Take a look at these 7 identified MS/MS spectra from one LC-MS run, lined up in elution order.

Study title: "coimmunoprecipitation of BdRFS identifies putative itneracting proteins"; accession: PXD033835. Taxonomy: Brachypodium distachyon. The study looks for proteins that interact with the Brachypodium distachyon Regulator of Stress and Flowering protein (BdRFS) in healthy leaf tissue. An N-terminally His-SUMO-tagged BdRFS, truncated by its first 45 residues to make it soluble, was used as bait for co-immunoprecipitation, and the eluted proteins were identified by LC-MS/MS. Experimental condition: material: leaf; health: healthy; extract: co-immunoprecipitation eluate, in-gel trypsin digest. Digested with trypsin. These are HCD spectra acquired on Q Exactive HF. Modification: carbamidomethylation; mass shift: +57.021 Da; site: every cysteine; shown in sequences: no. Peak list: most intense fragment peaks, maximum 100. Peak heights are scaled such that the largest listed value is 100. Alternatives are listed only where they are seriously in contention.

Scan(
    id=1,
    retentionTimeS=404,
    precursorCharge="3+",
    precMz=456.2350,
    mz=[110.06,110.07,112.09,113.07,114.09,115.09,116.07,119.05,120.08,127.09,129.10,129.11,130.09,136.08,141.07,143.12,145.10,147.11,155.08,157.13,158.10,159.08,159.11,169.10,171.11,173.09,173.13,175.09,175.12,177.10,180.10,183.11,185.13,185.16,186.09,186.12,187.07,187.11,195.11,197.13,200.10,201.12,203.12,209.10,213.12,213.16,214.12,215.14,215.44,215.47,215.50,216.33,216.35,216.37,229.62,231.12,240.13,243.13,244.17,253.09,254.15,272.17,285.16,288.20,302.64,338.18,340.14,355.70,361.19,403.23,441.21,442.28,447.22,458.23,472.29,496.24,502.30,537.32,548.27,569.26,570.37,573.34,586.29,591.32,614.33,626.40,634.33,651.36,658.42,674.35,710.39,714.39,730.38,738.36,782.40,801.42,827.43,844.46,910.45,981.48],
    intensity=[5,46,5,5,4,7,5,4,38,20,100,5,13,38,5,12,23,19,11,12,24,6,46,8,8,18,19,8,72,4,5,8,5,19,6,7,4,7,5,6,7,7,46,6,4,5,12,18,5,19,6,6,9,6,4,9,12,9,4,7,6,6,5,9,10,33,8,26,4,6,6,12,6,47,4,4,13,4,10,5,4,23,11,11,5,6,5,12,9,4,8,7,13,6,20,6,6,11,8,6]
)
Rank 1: ATVNAQMNSFKR 99%
Peak identities: 175.12 y1, 537.32 y4, 651.36 y5, 782.40 y6, 910.45 y7, 981.48 y8, 548.27 y9^2, 173.09 b2, 634.33 y5-17, 447.22 y7-17^2, 155.08 b2-18, 254.15 b3-18, 145.10 a2, 244.17 a3, 112.09 imm. R-17, 120.08 imm. F, 129.11 imm. R

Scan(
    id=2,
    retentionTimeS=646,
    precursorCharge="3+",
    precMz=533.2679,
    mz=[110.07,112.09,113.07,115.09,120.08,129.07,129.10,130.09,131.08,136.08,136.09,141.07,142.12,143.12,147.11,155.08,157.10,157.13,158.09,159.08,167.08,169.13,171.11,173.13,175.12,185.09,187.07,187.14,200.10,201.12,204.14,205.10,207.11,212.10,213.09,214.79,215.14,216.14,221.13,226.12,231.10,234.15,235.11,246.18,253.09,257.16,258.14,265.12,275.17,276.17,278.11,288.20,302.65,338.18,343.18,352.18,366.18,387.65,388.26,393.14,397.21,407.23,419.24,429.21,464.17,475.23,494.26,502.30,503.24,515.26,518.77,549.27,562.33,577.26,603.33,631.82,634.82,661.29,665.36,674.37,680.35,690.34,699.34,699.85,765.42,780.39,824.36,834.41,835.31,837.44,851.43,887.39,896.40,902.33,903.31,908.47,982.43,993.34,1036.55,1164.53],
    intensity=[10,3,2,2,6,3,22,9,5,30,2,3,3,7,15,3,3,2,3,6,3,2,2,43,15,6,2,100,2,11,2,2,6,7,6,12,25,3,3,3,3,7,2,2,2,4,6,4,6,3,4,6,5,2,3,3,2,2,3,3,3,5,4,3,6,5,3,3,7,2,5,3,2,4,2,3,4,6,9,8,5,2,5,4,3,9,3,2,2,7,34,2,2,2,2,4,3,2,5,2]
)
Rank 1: SLETMPSRAEVYSK 90%
Peak identities: 147.11 y1, 234.15 y2, 397.21 y3, 1036.55 y9, 518.77 y9^2, 634.82 y11^2, 699.34 y12^2, 201.12 b2, 129.10 y1-18, 130.09 y1-17, 690.34 y12-18^2, 173.13 a2, 112.09 imm. R-17, 136.08 imm. Y

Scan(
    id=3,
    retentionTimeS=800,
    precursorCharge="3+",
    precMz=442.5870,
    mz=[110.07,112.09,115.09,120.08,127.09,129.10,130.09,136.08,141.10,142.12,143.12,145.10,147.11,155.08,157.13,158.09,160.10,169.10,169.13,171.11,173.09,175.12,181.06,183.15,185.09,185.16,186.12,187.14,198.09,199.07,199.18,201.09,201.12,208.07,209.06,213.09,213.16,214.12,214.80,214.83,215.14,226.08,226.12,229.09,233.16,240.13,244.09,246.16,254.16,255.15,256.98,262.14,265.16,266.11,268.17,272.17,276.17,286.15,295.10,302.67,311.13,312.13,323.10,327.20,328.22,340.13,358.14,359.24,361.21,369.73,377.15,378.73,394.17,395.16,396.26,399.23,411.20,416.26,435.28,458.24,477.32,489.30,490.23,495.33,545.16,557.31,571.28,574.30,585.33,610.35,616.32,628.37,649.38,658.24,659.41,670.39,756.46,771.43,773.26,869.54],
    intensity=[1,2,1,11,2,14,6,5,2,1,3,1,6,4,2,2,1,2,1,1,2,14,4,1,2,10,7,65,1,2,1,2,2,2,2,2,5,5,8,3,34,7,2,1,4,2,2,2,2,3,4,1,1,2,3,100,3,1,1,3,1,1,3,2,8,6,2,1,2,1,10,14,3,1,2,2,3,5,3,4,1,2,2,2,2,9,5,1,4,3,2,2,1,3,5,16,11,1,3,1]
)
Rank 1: ENNVLPGIKVDK 90%
Peak identities: 147.11 y1, 262.14 y2, 361.21 y3, 489.30 y4, 659.41 y6, 756.46 y7, 378.73 y7^2, 869.54 y8, 435.28 y8^2, 244.09 b2, 358.14 b3, 129.10 y1-18, 130.09 y1-17, 369.73 y7-18^2, 226.08 b2-18, 340.13 b3-18

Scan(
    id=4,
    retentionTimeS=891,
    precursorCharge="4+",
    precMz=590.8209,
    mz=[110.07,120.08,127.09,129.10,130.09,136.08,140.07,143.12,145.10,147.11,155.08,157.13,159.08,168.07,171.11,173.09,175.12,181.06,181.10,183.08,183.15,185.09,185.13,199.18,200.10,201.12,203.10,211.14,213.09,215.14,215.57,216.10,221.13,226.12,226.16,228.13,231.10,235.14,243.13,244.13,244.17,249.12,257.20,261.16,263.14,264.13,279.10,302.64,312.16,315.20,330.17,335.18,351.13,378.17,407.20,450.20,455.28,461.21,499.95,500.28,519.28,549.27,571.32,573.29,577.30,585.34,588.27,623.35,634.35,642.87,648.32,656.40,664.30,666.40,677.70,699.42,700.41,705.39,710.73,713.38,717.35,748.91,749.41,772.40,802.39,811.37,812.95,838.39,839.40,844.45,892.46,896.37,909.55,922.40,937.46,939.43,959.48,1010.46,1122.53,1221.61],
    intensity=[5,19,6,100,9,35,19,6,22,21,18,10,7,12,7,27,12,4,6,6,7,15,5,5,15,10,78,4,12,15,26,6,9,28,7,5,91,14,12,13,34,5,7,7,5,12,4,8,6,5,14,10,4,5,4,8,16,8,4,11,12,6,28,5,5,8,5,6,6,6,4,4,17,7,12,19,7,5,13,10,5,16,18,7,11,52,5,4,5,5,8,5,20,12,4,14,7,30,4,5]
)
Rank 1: TEVYDKKPDVFEPLKAGQAPK 99%
Peak identities: 147.11 y1, 244.17 y2, 315.20 y3, 500.28 y5, 571.32 y6, 699.42 y7, 909.55 y9, 455.28 y9^2, 642.87 y12^2, 748.91 y14^2, 812.95 y15^2, 623.35 y17^3, 677.70 y18^3, 710.73 y19^3, 231.10 b2, 330.17 b3, 129.10 y1-18, 130.09 y1-17, 226.16 y2-18, 634.35 y12-17^2, 213.09 b2-18, 312.16 b3-18, 717.35 b12-18^2, 203.10 a2, 378.17 int(VYD), 407.20 int(YDK), 588.27 int(PDVFE), 120.08 imm. F, 136.08 imm. Y, 749.41 y14^2 M+1

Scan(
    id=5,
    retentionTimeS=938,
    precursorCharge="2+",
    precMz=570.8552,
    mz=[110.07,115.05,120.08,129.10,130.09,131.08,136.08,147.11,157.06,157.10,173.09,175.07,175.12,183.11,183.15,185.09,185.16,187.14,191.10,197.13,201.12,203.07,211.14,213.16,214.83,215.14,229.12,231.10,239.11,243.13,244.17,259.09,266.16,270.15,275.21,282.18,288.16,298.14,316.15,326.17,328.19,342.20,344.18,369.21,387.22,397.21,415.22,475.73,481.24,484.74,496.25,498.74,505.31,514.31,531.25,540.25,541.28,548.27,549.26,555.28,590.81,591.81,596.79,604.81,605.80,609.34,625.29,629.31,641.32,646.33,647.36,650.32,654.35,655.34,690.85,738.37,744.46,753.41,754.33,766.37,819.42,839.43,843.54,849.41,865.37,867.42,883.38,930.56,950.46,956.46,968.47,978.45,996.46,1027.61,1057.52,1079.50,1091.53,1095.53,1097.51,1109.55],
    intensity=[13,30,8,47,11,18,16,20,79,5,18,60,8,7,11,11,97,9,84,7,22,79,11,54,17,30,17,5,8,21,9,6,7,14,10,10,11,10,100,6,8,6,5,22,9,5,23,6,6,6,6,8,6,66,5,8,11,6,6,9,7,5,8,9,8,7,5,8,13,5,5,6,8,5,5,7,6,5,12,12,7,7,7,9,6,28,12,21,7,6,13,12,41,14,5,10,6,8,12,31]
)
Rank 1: IPSVQELVKK 90%
Peak identities: 147.11 y1, 275.21 y2, 744.46 y6, 843.54 y7, 930.56 y8, 1027.61 y9, 514.31 y9^2, 211.14 b2, 654.35 b6, 129.10 y1-18, 130.09 y1-17, 505.31 y9-18^2, 183.15 a2

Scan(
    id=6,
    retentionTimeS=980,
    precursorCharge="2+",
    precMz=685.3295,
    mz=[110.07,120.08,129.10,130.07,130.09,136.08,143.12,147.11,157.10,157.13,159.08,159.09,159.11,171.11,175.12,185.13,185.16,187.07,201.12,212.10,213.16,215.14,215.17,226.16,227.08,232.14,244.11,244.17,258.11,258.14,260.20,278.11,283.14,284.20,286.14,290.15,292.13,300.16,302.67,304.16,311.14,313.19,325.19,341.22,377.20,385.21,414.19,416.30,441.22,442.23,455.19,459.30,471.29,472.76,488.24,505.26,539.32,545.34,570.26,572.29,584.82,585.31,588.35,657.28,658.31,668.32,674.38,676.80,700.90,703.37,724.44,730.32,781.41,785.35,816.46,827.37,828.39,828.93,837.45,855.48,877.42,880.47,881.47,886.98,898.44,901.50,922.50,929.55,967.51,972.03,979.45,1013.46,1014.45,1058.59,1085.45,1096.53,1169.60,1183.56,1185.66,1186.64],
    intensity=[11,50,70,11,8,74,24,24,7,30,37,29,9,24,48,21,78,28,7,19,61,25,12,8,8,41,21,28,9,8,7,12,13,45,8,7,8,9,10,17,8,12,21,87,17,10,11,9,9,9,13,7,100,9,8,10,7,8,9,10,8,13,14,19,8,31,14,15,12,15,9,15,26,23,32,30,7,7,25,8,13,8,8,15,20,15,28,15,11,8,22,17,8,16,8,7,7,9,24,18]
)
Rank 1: WGLDLQSEHER 90%
Peak identities: 175.12 y1, 304.16 y2, 441.22 y3, 570.26 y4, 657.28 y5, 785.35 y6, 898.44 y7, 1013.46 y8, 1183.56 y10, 244.11 b2, 585.31 b5, 110.07 imm. H, 159.09 imm. W
Likely interfering peptide: DAIDTKNQAESVIYQTEK, charge 3, m/z 685.01; its peaks: 147.11 y1, 187.07 b2, 300.16 b3, 377.20 y3, 505.26 y4, 668.32 y5, 781.41 y6, 880.47 y7, 967.51 y8

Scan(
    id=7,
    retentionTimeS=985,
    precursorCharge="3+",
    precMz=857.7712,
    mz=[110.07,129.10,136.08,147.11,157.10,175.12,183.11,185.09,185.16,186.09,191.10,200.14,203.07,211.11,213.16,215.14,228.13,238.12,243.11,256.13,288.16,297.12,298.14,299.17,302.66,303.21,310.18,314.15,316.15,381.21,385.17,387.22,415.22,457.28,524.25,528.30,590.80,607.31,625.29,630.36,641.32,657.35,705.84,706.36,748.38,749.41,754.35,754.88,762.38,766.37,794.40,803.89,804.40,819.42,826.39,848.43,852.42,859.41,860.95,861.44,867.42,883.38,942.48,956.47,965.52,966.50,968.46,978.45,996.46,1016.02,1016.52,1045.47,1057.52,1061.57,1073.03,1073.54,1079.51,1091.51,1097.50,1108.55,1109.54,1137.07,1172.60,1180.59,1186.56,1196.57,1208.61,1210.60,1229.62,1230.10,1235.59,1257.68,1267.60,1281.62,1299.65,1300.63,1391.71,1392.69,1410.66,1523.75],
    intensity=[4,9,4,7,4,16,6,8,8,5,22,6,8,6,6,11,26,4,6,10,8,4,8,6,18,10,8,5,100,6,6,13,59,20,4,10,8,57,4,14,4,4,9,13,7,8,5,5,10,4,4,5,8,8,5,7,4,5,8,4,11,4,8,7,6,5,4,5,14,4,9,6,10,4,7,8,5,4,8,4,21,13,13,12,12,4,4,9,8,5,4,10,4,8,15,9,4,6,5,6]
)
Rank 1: INAGANFYIVGRDPAGMGHPTEKR 99%
Peak identities: 175.12 y1, 303.21 y2, 630.36 y5, 1180.59 y11, 590.80 y11^2, 754.88 y14^2, 804.40 y15^2, 860.95 y16^2, 942.48 y17^2, 1016.02 y18^2, 1073.03 y19^2, 1108.55 y20^2, 1137.07 y21^2, 1172.60 y22^2, 1229.62 y23^2, 228.13 b2, 299.17 b3, 1391.71 b13, 749.41 y6-18, 852.42 y16-17^2, 211.11 b2-17, 524.25 b6-17, 200.14 a2, 243.11 int(NAG), 314.15 int(NAGA), 110.07 imm. H, 136.08 imm. Y, 1016.52 y18^2 M+1
Likely interfering peptide: SDLVIETHKEEELTA, charge 2, m/z 857.43; its peaks: 191.10 y2, 203.07 b2, 316.15 b3, 415.22 b4, 528.30 b5, 657.35 b6, 819.42 y7, 956.47 y8, 1057.52 y9, 1186.56 y10, 1299.65 y11